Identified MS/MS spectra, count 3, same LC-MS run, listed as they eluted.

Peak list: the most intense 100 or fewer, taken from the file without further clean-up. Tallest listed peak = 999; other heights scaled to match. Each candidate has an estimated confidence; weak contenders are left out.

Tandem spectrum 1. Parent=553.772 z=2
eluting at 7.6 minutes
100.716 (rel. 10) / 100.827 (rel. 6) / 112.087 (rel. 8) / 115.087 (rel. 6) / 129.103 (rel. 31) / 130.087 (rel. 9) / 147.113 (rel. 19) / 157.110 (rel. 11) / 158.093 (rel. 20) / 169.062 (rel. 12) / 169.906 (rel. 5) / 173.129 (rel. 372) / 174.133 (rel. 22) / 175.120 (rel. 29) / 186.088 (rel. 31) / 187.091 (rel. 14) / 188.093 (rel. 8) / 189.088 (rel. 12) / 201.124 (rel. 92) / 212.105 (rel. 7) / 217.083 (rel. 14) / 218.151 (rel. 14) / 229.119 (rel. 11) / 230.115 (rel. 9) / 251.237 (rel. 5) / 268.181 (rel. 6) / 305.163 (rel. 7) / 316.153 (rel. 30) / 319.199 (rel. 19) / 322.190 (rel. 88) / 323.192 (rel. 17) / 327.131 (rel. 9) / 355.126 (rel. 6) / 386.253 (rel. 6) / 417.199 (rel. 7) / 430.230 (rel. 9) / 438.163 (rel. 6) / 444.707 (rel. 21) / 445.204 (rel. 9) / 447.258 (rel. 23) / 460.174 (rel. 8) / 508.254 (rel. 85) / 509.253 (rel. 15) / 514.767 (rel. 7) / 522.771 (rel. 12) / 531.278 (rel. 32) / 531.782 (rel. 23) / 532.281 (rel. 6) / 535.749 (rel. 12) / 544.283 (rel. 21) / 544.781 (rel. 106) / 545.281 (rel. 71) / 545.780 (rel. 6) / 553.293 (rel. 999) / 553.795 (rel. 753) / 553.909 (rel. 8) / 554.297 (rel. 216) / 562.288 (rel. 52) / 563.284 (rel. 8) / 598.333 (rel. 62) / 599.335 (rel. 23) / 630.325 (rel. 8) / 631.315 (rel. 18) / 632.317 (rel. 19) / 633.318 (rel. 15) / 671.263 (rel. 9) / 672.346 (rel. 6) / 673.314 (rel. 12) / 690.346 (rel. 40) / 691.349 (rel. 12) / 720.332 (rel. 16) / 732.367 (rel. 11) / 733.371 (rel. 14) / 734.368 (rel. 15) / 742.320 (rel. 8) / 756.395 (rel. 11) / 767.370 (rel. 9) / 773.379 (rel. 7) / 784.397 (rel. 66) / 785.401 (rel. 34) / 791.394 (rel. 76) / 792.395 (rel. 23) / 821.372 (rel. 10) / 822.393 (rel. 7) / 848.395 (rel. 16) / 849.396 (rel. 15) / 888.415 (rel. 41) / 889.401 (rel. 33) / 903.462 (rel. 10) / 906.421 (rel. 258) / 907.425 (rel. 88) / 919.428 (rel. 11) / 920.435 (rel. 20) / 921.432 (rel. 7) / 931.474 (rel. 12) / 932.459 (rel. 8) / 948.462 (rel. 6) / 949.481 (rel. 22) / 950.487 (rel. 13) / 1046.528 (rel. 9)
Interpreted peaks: 147.11 (y1 +K); 218.15 (y2 +A); 319.20 (y3 +T); 447.26 (y4 +Q); 562.29 (y5 +D); 690.35 (y6 +Q); 791.39 (y7 +T); 906.42 (y8 +D); 201.12 (b2 +SL); 316.15 (b3 +D); 417.20 (b4 +T); 889.40 (b8); 129.10 (y1-H2O); 130.09 (y1-NH3); 430.23 (y4-NH3); 673.31 (y6-NH3); 773.38 (y7-H2O); 888.42 (y8-H2O); 444.71 (y8-H2O++); 173.13 (a2); 189.09 (internal-DT-CO); 212.11 (internal-TQ-H2O); 217.08 (internal-DT); 229.12 (internal-LD); 230.12 (internal-TQ); 174.13 (a2 isotope); 445.20 (y8-H2O++ isotope); 691.35 (y6 isotope); 792.40 (y7 isotope); 907.43 (y8 isotope)
Proposed peptides:
#1 SLDTQDQTAK [0.99]
Share of listed intensity explained: 30%
Protein: DUF1657 domain-containing protein (SAMN02745219_02515, A0A1M6J5K1)
Cleavage: one end was not made by the enzyme

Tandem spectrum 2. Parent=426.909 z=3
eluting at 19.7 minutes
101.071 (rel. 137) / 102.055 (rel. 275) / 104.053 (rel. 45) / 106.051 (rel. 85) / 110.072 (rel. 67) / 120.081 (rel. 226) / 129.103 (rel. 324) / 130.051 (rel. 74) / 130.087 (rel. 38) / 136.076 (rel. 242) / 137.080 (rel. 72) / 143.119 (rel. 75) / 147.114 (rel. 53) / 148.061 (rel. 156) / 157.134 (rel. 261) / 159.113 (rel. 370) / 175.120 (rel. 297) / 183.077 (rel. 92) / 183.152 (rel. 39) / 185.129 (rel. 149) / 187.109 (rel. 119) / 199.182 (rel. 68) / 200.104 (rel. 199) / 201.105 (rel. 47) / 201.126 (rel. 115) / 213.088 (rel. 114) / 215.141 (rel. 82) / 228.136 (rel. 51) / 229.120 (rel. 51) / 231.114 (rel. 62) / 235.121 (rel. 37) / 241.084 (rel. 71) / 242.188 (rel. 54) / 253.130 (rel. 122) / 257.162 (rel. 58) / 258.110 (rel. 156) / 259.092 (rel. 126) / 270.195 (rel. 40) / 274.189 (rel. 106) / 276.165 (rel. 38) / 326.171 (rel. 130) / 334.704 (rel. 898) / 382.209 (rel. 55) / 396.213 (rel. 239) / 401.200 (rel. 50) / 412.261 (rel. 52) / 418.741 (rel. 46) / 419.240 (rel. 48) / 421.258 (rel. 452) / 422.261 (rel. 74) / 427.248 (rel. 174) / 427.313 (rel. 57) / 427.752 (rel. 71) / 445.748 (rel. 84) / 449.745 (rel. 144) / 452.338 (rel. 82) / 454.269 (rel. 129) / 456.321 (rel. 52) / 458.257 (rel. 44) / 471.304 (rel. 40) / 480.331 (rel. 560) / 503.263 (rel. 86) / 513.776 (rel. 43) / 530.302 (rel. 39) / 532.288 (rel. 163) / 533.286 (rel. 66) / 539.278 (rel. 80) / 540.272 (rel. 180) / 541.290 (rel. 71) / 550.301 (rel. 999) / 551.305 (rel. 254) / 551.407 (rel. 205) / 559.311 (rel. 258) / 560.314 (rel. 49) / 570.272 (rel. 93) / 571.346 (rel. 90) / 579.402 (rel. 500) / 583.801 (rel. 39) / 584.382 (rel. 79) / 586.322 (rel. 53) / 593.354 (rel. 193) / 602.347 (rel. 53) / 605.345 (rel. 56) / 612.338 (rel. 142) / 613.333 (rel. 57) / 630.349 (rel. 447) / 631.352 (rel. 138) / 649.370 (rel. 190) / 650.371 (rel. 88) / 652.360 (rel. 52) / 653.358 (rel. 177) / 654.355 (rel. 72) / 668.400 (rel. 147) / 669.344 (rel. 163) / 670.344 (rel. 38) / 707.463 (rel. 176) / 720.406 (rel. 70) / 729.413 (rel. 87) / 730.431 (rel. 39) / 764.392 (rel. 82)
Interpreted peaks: 175.12 (y1 +R); 274.19 (y2 +V); 421.26 (y3 +F); 550.30 (y4 +E); 649.37 (y5 +V); 720.41 (y6 +A); 559.31 (b5); 630.35 (b6 +A); 729.41 (b7 +V); 503.26 (b9++ +EF); 257.16 (y2-NH3); 532.29 (y4-H2O); 412.26 (b4-H2O); 612.34 (b6-H2O); 102.06 (imm. E); 120.08 (imm. F); 422.26 (y3 isotope); 551.31 (y4 isotope); 560.31 (b5 isotope); 631.35 (b6 isotope); 650.37 (y5 isotope)
Proposed peptides:
#1 KTVTEAVEFVR [0.99]
Share of listed intensity explained: 32%
Protein: Triosephosphate isomerase (tpiA, A0A1M6C4Q7)
Cleavage: one end was not made by the enzyme

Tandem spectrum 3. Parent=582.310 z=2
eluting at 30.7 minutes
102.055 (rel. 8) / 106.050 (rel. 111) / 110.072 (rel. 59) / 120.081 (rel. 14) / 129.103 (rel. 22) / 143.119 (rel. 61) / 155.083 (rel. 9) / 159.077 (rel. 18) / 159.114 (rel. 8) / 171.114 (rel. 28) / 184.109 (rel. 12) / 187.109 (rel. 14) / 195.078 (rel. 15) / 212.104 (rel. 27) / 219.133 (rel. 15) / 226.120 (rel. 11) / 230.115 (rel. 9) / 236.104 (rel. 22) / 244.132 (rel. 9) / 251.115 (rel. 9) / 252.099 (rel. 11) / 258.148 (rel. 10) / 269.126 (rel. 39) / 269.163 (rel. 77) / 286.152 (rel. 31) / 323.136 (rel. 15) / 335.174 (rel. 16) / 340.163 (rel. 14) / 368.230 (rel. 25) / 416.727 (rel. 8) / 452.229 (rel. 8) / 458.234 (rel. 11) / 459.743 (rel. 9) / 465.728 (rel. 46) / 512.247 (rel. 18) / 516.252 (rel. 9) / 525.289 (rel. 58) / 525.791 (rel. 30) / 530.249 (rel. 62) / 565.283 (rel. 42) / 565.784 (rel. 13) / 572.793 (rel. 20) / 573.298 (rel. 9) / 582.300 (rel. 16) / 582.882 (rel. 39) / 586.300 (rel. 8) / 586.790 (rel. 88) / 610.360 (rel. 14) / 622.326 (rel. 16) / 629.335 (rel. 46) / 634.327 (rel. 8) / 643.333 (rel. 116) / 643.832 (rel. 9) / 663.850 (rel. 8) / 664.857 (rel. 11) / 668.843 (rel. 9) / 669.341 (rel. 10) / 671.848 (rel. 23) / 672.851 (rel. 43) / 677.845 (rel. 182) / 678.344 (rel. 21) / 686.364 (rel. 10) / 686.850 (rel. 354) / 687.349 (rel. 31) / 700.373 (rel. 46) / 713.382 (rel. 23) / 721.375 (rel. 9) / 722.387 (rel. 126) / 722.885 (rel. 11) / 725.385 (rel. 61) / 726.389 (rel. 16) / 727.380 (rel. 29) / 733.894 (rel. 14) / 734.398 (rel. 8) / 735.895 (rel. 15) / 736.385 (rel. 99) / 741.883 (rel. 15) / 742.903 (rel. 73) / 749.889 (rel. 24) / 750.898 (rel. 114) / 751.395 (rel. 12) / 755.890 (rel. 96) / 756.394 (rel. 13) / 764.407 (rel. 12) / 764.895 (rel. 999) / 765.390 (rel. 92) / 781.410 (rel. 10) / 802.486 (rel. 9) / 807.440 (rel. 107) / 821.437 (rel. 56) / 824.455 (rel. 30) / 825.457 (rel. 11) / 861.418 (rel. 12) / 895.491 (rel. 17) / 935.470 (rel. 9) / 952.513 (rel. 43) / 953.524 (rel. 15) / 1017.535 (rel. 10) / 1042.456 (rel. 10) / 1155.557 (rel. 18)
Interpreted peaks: 269.16 (y2 +HL); 368.23 (y3 +V); 610.36 (y5 +EI); 725.39 (y6 +D); 824.46 (y7 +V); 895.49 (y8 +A); 952.51 (y9 +G); 525.29 (y10++ +P); 212.10 (b2 +NP); 269.13 (b3 +G); 340.16 (b4 +A); 195.08 (b2-NH3); 251.12 (b3-H2O); 252.10 (b3-NH3); 323.14 (b4-NH3); 184.11 (a2); 102.06 (imm. E); 110.07 (imm. H); 525.79 (y10++ isotope); 726.39 (y6 isotope); 825.46 (y7 isotope); 953.52 (y9 isotope)
Proposed peptides:
#1 NPGAVDEIVHL [0.90]
Share of listed intensity explained: 14%
Protein: Uncharacterized protein (SAMN02745219_02629, A0A1M6JJZ0)
Cleavage: one end was not made by the enzyme

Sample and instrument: The sample was sourced from Desulfofundulus sp. TPOSR. The sample: strain: TPOSR (DSM 110707); genome: GCF_011393055.1; material: cells; treatment: methanol (20 mM) as electron donor; time: mid-exponential phase. The proteins had been digested by trypsin. These are HCD spectra acquired on Orbitrap Exploris 480.